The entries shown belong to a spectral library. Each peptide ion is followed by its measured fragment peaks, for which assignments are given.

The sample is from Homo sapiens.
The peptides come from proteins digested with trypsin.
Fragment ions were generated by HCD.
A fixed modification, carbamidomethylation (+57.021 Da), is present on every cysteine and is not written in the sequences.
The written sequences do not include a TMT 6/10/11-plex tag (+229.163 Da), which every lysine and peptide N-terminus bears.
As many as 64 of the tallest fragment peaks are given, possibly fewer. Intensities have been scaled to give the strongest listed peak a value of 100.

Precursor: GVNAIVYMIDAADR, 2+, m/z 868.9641
[110.071:31]
[115.087:10]
[120.081:39]
[136.076:80] "Imm-Y"
[142.445:9]
[148.428:10]
[158.093:17] "y1-NH3"
[159.092:13]
[163.131:8]
[175.119:83] "y1"
[201.124:12] "internal-ID-CO"
[215.140:11]
[227.913:35]
[229.119:10] "internal-ID"
[230.170:50] "whole tag"
[242.114:12]
[273.120:11] "y2-NH3"
[287.192:39] "b1"
[358.266:38] "a2"
[376.277:26]
[386.260:20] "b2"
[392.251:11]
[425.051:9]
[428.141:10]
[432.221:100] "y4"
[439.807:9]
[469.565:8]
[472.311:8] "a3"
[500.303:23] "b3"
[543.346:27] "a4"
[571.341:58] "b4"
[589.290:9]
[642.378:18]
[684.425:51] "b5"
[718.390:13]
[721.368:11]
[783.491:55] "b6"
[946.557:18] "b7"
[954.434:18] "y8"
[976.537:10]
[1053.508:16] "y9"
[1158.578:12]
[1166.587:19] "y10"
[1198.236:11]
[1237.623:18] "y11"
[1262.632:12]
[1305.694:14]
[1351.672:18] "y12"
[1450.731:9] "y13"
[1507.761:14]
[1557.701:11]
[1579.787:40]
[1722.332:12]
Confidence: 99%